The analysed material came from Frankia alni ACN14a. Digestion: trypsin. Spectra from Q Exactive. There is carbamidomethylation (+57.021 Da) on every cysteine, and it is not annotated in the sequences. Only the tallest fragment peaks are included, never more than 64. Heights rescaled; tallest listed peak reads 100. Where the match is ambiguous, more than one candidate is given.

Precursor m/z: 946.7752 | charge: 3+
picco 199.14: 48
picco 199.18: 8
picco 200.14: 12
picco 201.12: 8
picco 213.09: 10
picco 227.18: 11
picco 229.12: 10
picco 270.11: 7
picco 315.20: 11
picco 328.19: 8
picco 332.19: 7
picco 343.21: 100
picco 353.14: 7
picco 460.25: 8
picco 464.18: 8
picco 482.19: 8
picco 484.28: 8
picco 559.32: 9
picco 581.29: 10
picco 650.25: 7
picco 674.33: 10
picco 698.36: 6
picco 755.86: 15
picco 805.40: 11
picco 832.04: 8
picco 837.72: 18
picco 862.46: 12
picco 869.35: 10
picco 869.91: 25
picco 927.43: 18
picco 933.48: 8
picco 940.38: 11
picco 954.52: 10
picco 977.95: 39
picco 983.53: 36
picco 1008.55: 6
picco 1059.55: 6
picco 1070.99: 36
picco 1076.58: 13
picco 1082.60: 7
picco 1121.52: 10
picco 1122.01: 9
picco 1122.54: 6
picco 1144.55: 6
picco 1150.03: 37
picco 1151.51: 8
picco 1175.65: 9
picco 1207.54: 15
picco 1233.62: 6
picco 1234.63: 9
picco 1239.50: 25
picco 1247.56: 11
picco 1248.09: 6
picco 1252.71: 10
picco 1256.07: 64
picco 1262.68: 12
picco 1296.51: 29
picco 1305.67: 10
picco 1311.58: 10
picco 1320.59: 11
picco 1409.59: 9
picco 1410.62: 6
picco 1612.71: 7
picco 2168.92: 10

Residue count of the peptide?
24 residues long.

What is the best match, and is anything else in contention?
1. VVEPDGTWTDEVYWSPDFTRDPAR	99%

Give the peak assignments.
b2 = 199.14; VE-CO internal = 201.12; PD internal = 213.09; VE internal = 229.12; PDG internal = 270.11; b3 = 328.19; y3 = 343.21; y10++ = 581.29; y11++ = 674.33; y6-NH3 = 698.36; y12++ = 755.86; y13++ = 805.40; y21+++ = 837.72; y7 = 862.46; y14++ = 869.91; y15++ = 927.43; y16++ = 977.95; y17++ = 1070.99; y18++ = 1121.52; y10-NH3 = 1144.55; y19++ = 1150.03; y20++ = 1207.54; y21-NH3++ = 1247.56; y21++ = 1256.07; y22-H2O++ = 1311.58; y22++ = 1320.59